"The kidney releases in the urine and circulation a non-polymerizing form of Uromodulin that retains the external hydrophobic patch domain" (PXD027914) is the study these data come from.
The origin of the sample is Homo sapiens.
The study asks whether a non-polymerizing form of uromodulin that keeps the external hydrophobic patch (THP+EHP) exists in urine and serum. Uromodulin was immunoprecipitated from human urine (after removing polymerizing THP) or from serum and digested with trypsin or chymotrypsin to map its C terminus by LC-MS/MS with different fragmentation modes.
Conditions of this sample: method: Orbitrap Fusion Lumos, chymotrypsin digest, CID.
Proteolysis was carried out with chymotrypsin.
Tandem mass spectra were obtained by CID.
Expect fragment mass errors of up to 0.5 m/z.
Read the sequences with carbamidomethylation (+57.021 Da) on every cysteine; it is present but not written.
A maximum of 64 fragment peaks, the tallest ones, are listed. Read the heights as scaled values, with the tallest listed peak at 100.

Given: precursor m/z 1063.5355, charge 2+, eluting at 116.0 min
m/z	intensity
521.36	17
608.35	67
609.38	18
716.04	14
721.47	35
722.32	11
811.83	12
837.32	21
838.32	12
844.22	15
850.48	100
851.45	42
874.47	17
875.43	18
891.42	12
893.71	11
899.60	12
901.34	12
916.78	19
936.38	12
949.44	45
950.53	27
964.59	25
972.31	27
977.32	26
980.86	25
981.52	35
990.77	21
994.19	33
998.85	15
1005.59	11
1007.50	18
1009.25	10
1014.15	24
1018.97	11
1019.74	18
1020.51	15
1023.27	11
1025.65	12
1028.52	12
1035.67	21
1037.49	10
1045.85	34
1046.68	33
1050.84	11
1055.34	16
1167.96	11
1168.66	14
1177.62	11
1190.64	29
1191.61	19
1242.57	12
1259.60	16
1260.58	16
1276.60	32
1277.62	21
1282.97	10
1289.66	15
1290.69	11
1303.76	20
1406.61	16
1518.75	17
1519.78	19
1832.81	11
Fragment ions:
- y4+, 521.36
- y5+, 608.35
- y6+, 721.47
- y7+, 850.48
- y8+, 949.44
- y10+, 1190.64
- y11+, 1303.76
- b9+, 936.38
- b11+, 1177.62
- b12+, 1276.60
- b14+, 1518.75
- b17+, 1832.81
- b12-NH3+, 1259.60
- y5+ 13C, 609.38
- y6+ 13C, 722.32
- y7+ 13C, 851.45
- y8+ 13C, 950.53
- y10+ 13C, 1191.61
- b12-NH3+ 13C, 1260.58
- b12+ 13C, 1277.62
- b14+ 13C, 1519.78
Peptide matches:
1. NAESNGSYLQLVEISRAQF - 0.99
Mods: none; Elemental formula: C92H144N26O32; Share of listed intensity explained: 44%; Backbone bonds with an ion: 8 of 18; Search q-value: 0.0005; Stretches of unproven order: N1-Y8, Q10-L11, R16-A17, Q18-F19